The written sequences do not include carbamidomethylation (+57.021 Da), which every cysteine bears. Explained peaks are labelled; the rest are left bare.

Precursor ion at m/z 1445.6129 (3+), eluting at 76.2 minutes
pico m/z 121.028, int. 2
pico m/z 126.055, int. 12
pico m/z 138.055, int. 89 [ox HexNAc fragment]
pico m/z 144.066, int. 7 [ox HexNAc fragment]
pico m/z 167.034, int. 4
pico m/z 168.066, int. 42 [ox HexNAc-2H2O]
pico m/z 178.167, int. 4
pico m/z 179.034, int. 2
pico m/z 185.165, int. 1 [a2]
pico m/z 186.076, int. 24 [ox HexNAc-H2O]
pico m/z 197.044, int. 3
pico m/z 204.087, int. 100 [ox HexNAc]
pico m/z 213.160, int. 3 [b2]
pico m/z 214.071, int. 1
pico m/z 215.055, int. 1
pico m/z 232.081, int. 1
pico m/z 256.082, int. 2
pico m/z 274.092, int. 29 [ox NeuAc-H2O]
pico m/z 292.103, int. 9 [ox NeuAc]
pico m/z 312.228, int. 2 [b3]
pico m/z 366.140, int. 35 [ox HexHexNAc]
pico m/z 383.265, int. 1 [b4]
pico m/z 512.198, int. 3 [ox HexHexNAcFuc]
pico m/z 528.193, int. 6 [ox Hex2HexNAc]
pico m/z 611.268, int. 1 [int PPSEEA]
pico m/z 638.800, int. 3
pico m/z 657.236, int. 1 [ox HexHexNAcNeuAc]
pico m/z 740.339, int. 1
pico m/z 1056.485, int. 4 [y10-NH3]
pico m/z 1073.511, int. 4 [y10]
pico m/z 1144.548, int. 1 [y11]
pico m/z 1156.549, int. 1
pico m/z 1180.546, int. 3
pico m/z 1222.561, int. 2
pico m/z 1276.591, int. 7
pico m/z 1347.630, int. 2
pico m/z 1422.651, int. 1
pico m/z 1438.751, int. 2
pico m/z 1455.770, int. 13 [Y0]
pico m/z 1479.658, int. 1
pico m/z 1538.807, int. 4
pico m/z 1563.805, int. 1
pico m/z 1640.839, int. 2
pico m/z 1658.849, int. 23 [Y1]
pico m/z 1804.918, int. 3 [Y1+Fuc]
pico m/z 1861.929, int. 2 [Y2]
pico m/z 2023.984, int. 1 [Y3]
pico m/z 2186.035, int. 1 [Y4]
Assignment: VLVAPPSEEANTTK, glycosylated (about 2879 Da of glycan, composition uncertain) (0.90)

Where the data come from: Sample details: organism: Mus musculus; material: brain; treatment: untreated; extract: C18 desalting, MAX then HILIC glycopeptide enrichment. Digestion was done with trypsin. Setup: Orbitrap Fusion Lumos, HCD.